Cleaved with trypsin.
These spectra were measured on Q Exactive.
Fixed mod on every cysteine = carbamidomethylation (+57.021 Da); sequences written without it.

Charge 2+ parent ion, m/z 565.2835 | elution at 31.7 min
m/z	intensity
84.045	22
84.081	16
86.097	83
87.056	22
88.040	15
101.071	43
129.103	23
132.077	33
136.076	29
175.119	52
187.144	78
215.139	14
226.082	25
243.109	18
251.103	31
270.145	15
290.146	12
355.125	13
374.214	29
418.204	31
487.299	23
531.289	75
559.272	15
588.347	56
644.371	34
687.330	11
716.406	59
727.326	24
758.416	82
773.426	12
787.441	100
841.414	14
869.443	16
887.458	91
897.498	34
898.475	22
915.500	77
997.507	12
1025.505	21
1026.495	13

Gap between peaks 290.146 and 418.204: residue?
The observed gap, 128.058, agrees with the residue mass of glutamine (Q), 128.059.

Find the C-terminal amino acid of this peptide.
Arginine (R)

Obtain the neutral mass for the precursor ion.
In daltons, 1128.552, from (m/z − 1.00728) × 2.

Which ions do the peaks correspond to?
175.119 (y1 +R), 290.146 (y2 +D), 418.204 (y3 +Q), 531.289 (y4 +L), 644.371 (y5 +L), 758.416 (y6 +N), 887.458 (y7 +E), 243.109 (b2 +NQ), 869.443 (y7-H2O), 997.507 (y8-H2O), 226.082 (b2-NH3), 355.125 (b3-NH3), 87.056 (a1), 84.045 (imm E-H2O), 86.097 (imm L/I), 88.040 (imm D), 101.071 (imm Q)

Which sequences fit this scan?
NQENLLQDR - 0.99
Looks chimeric with: TLQAQTLAAGR (2+), giving 215.139 (b2), 374.214 (y4), 487.299 (y5), 588.347 (y6), 716.406 (y7), 787.441 (y8), 915.500 (y9)